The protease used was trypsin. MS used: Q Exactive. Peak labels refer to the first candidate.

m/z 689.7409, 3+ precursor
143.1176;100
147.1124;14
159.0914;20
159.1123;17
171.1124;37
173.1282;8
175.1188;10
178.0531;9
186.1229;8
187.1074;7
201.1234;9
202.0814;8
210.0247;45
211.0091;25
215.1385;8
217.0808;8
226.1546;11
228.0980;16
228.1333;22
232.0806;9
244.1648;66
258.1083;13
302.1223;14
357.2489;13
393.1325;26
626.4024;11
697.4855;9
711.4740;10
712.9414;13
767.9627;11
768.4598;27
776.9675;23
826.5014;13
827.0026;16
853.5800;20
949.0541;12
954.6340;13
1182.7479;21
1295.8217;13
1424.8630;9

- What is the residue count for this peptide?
  20 amino acid residues.

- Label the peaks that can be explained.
  147.1124 y1 | 244.1648 y2 | 357.2489 y3 | 853.5800 y8 | 954.6340 y9 | 1182.7479 y11 | 1295.8217 y12 | 1424.8630 y13 | 712.9414 y13^2 | 776.9675 y14^2 | 826.5014 y15^2 | 949.0541 y18^2 | 171.1124 b2 | 228.1333 b3 | 226.1546 y2-H2O | 767.9627 y14-H2O^2 | 768.4598 y14-NH3^2 | 143.1176 a2 | 173.1282 int. TV-CO | 201.1234 int. TV | 215.1385 int. LT | 258.1083 int. QE | 827.0026 y15^2+i

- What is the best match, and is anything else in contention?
  GLGSTVQEIDLTGVKLVLPK
Conf.: very strong

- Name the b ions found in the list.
  b2 and b3.

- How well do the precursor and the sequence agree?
  Taking 689.7402 as the calculated m/z, the error equals +1.0 ppm.